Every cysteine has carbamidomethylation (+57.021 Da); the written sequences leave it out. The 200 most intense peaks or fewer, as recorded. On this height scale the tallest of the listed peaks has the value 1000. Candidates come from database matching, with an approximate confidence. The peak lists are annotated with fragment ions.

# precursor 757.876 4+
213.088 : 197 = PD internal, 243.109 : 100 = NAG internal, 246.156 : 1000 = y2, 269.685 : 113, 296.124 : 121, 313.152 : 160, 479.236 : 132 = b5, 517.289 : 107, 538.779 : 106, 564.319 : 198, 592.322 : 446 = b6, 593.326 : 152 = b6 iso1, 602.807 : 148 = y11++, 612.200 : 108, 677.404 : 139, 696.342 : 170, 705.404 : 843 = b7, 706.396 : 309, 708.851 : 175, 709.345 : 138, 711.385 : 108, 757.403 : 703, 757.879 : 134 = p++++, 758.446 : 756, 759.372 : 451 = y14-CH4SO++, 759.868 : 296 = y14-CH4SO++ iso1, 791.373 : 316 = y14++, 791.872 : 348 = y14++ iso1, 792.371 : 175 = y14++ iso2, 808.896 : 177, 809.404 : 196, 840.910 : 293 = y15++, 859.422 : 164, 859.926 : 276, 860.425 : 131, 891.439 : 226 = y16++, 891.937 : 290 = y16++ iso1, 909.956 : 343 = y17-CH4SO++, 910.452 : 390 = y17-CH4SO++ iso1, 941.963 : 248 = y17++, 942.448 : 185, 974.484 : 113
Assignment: VNAGHLIPDTQTTVTM(+15.99)EEGRPAYVADAR (fairly high)
Matched intensity: 58%; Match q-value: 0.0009; From protein: Glutamate carboxypeptidase, metallopeptidase (Rmet_4870, Q1LDP4); Residues: 307-334

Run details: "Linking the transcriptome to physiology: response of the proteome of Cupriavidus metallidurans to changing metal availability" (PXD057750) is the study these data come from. The origin of the sample is Cupriavidus metallidurans CH34. Enzymatic digestion was performed using trypsin. The measurements used Orbitrap Exploris 480 as the mass spectrometer and HCD for fragmentation.